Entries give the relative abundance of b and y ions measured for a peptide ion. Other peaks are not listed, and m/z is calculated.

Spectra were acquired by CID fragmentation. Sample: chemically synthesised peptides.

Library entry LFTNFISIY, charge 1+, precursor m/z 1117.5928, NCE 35
476.250 | 5 b4
623.319 | 24 b5
736.403 | 40 b6
823.435 | 21 b7
857.440 | 5 y7
936.519 | 100 b8

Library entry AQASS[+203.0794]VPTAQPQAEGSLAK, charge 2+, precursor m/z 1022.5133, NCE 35
475.287 | 2 y5
649.341 | 3 y13++
698.875 | 1 y14++
900.479 | 24 y9
922.965 | 7 y17++
1028.537 | 6 y10
1099.574 | 3 y11
1200.622 | 1 y12
1297.675 | 100 y13
1396.743 | 4 y14

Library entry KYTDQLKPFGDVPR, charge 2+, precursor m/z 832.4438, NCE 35
272.172 | 2 y2
371.240 | 10 y3
458.256 | 2 y8++
508.240 | 7 b4
543.289 | 1 y5
636.299 | 2 b5
686.865 | 5 y12++
690.357 | 2 y6
745.388 | 1 b13++
749.383 | 7 b6
768.396 | 100 y13++
787.410 | 38 y7
877.478 | 12 b7
915.505 | 10 y8
1028.589 | 4 y9
1121.599 | 2 b9
1156.647 | 10 y10
1271.674 | 1 y11
1293.647 | 11 b11
1372.722 | 2 y12
1392.716 | 2 b12
1489.769 | 1 b13

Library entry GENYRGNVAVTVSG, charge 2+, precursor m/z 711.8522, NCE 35
262.140 | 5 y3
363.187 | 16 y4
462.256 | 7 y5
481.228 | 2 b9++
530.762 | 9 b10++
533.293 | 11 y6
581.286 | 34 b11++
620.279 | 7 b5
630.820 | 100 b12++
632.361 | 5 y7
674.336 | 100 b13++
677.300 | 2 b6
683.341 | 7 y13++
791.343 | 5 b7
890.411 | 23 b8
961.449 | 16 b9
1060.517 | 77 b10
1161.565 | 18 b11

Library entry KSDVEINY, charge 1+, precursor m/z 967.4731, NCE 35
296.124 | 1 y2
331.161 | 4 b3
409.208 | 4 y3
430.230 | 13 b4
538.251 | 2 y4
559.272 | 28 b5
637.319 | 7 y5
672.356 | 100 b6
752.346 | 2 y6
786.399 | 51 b7
839.378 | 4 y7

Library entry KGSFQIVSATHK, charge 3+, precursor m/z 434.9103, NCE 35
142.589 | 2 y2++
147.113 | 6 y1
186.124 | 2 b2
210.616 | 1 b4++
228.632 | 3 y4++
272.148 | 9 y5++
274.645 | 9 b5++
284.172 | 3 y2
321.682 | 23 y6++
331.187 | 12 b6++
378.224 | 16 y7++
380.721 | 12 b7++
385.219 | 12 y3
420.224 | 11 b4
424.237 | 11 b8++
442.253 | 1 y8++
456.257 | 15 y4
459.756 | 3 b9++
510.280 | 3 b10++
543.289 | 100 y5
548.283 | 29 b5
559.304 | 7 y10++
578.809 | 11 b11++
587.814 | 30 y11++
642.357 | 32 y6
661.367 | 52 b6
755.441 | 8 y7
760.435 | 5 b7

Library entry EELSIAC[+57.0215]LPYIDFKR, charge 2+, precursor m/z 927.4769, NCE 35
303.214 | 1 y2
372.177 | 4 b3
450.282 | 18 y3
459.209 | 3 b4
469.758 | 2 y7++
526.300 | 3 y8++
565.309 | 13 y4
572.293 | 2 b5
606.316 | 3 y9++
641.834 | 9 y10++
643.330 | 4 b6
678.393 | 7 y5
698.376 | 8 y11++
741.892 | 19 y12++
798.434 | 25 y13++
803.360 | 6 b7
840.421 | 1 b14++
841.457 | 7 y6
862.956 | 5 y14++
916.444 | 3 b8
938.509 | 100 y7
1051.594 | 30 y8
1176.561 | 2 b10
1211.624 | 37 y9
1282.661 | 57 y10
1289.645 | 1 b11
1395.745 | 8 y11
1404.672 | 3 b12
1482.777 | 5 y12
1679.835 | 1 b14

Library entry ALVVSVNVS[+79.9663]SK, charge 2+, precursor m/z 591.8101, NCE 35
185.128 | 20 b2
234.145 | 3 y2
284.197 | 59 b3
307.631 | 1 y5++
357.165 | 4 y6++
383.265 | 34 b4
400.681 | 6 y7++
401.143 | 40 y3
450.215 | 9 y8++
470.297 | 26 b5
500.212 | 51 y4
556.292 | 15 y10++
569.366 | 34 b6
614.255 | 29 y5
683.409 | 8 b7
713.323 | 31 y6
782.477 | 18 b8
800.355 | 100 y7
899.423 | 85 y8
949.475 | 2 b9
998.492 | 41 y9
1036.507 | 8 b10

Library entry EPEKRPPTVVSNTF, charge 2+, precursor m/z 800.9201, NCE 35
567.277 | 9 y5
623.351 | 59 y11++
640.341 | 18 b5
667.857 | 5 b12++
687.872 | 23 y12++
718.381 | 18 b13++
736.399 | 100 y13++
961.499 | 55 y9
1034.563 | 9 b9
1117.600 | 18 y10
1133.631 | 18 b10
1245.695 | 9 y11

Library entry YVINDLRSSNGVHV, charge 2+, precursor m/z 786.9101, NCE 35
255.145 | 16 y2
263.139 | 2 b2
354.214 | 2 y3
376.223 | 1 b3
411.235 | 3 y4
428.225 | 1 y8++
437.743 | 2 b7++
484.767 | 5 y9++
525.278 | 5 y5
542.281 | 2 y10++
581.796 | 2 b10++
599.302 | 10 y11++
605.293 | 10 b5
610.307 | 5 b11++
612.310 | 4 y6
655.844 | 17 y12++
659.841 | 2 b12++
699.342 | 6 y7
705.378 | 2 y13++
718.377 | 2 b6
728.371 | 100 b13++
855.443 | 7 y8
874.478 | 9 b7
961.510 | 3 b8
968.527 | 18 y9
1048.542 | 3 b9
1083.554 | 5 y10
1162.585 | 6 b10
1197.597 | 8 y11
1219.607 | 4 b11
1310.681 | 5 y12
1318.675 | 71 b12

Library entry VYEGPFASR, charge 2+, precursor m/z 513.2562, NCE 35
175.119 | 3 y1
262.151 | 6 y2
263.139 | 44 b2
289.158 | 1 y5++
333.188 | 5 y3
392.182 | 16 b3
449.203 | 11 b4
463.722 | 12 y8++
480.257 | 3 y4
577.309 | 23 y5
634.331 | 53 y6
693.324 | 2 b6
763.373 | 100 y7
764.361 | 35 b7
926.437 | 4 y8

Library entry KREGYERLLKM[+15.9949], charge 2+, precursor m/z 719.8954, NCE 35
285.203 | 1 b2
414.246 | 1 b3
460.241 | 2 b7++
484.765 | 1 y7++
520.316 | 1 y4
573.325 | 5 b9++
577.797 | 1 y9++
634.331 | 1 b5
637.372 | 100 b10++
655.848 | 8 y10++
676.417 | 5 y5
763.373 | 3 b6
1025.545 | 2 y8
1154.587 | 3 y9

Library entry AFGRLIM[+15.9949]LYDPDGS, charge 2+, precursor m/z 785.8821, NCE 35
375.151 | 34 y4
403.223 | 8 b7++
432.235 | 2 b4
459.765 | 1 b8++
490.178 | 45 y5
541.297 | 3 b9++
545.319 | 3 b5
598.810 | 8 b10++
647.337 | 3 b11++
648.319 | 2 y11++
653.241 | 11 y6
658.404 | 23 b6
676.829 | 11 y12++
704.850 | 13 b12++
733.361 | 38 b13++
750.364 | 4 y13++
766.325 | 15 y7
805.439 | 17 b7
913.361 | 17 y8
918.523 | 20 b8
1026.445 | 3 y9
1081.586 | 100 b9
1139.529 | 1 y10
1196.613 | 87 b10
1352.651 | 2 y12